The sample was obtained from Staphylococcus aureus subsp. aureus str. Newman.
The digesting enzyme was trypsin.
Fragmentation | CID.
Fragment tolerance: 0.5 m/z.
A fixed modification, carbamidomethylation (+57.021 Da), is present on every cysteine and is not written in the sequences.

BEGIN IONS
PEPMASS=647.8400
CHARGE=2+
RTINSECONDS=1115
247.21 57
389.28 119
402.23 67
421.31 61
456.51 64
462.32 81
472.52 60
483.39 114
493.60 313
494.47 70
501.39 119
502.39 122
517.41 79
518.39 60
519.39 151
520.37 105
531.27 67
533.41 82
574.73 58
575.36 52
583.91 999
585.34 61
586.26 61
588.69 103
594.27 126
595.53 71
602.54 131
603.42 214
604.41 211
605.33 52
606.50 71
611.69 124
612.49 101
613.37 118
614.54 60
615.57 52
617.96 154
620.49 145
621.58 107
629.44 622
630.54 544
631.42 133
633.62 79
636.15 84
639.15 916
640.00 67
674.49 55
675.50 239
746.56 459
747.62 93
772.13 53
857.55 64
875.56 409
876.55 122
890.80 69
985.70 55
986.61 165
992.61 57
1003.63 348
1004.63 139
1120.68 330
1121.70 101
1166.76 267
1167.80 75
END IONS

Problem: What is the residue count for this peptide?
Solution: Peptide length = 11 residues.

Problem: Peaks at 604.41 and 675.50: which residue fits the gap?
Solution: The interval measures 71.09 and matches alanine (A), residue mass 71.04.

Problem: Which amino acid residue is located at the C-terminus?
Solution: It is arginine (R).

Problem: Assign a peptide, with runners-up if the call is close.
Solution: KYQEAASKVDR - 99%

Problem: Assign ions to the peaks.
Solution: y3 at 389.28; y4 at 517.41; y5 at 604.41; y6 at 675.50; y7 at 746.56; y8 at 875.56; y9 at 1003.63; y9^2 at 502.39; y10 at 1166.76; y10^2 at 583.91; b5 at 620.49; b10 at 1120.68; y8-18 at 857.55; y9-18 at 985.70; y9-17 at 986.61; y9-18^2 at 493.60; b3-18 at 402.23; b4-18 at 531.27; b5-17 at 603.42; b6-17 at 674.49; precursor-18^2 at 639.15; y5 M+1 at 605.33; y7 M+1 at 747.62; y8 M+1 at 876.55; y9 M+1 at 1004.63; b10 M+1 at 1121.70; y10 M+1 at 1167.80

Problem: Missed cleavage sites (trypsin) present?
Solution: 2 in total, after K1 and K8.